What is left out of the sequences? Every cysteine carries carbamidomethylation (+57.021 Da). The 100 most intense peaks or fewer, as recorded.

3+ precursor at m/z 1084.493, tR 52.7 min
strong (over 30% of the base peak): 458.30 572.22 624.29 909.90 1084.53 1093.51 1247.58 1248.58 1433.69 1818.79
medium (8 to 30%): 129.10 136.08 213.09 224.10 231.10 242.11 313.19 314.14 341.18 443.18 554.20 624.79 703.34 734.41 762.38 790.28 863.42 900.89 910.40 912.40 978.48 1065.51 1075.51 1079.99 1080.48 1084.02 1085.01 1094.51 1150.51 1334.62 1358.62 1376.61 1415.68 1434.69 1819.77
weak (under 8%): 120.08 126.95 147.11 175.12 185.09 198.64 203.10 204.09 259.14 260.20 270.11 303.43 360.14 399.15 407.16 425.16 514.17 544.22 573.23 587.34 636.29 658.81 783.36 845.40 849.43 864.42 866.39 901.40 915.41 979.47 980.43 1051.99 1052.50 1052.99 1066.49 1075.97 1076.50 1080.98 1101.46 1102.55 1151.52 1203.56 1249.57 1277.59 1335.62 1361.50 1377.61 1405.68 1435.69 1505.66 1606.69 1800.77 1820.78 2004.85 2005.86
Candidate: TETKEGGYGGLPSGVPDTEEPGDEDFEPTIK
Confidence: 99%
Calculated monoisotopic mass: 3250.4677 Da
Explained intensity: 72%
Neutral mass: 3250.457 Da
Fragment matches:
* 147.11 = y1
* 260.20 = y2
* 458.30 = y4
* 587.34 = y5
* 734.41 = y6
* 849.43 = y7
* 978.48 = y8
* 1150.51 = y10
* 1247.58 = y11
* 624.29 = y11(2+)
* 1376.61 = y12
* 1505.66 = y13
* 1606.69 = y14
* 1818.79 = y16
* 909.90 = y16(2+)
* 231.10 = b2
* 866.39 = b8
* 980.43 = b10
* 1093.51 = b11
* 1277.59 = b13
* 1334.62 = b14
* 1433.69 = b15
* 1079.99 = b22(2+)
* 129.10 = y1-H2O
* 1358.62 = y12-H2O
* 1800.77 = y16-H2O
* 900.89 = y16-H2O(2+)
* 213.09 = b2-H2O
* 314.14 = b3-H2O
* 1075.51 = b11-H2O
* 658.81 = b14-H2O(2+)
* 1415.68 = b15-H2O
* 203.10 = a2
* 185.09 = int(PS)
* 224.10 = int(PSG-H2O)
* 242.11 = int(PSG)
* 270.11 = int(PGD)
* 341.18 = int(PSGV)
* 360.14 = int(TEE)
* 399.15 = int(EPGD)
* 407.16 = int(EGGY)
* 443.18 = int(PDTE)
* 514.17 = int(PGDED)
* 572.22 = int(PDTEE)
* 120.08 = imm F
* 136.08 = imm Y
* 624.79 = y11(2+) iso1
* 901.40 = y16-H2O(2+) iso1
* 910.40 = y16(2+) iso1
* 979.47 = y8 iso1
* 1076.50 = b11-H2O iso1
* 1080.48 = b22(2+) iso1
* 1080.98 = b22(2+) iso2
* 1094.51 = b11 iso1
* 1151.52 = y10 iso1
* 1248.58 = y11 iso1
* 1335.62 = b14 iso1
* 1377.61 = y12 iso1
* 1434.69 = b15 iso1
* 1435.69 = b15 iso2

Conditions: Cleavage enzyme: trypsin. Acquired with HCD fragmentation.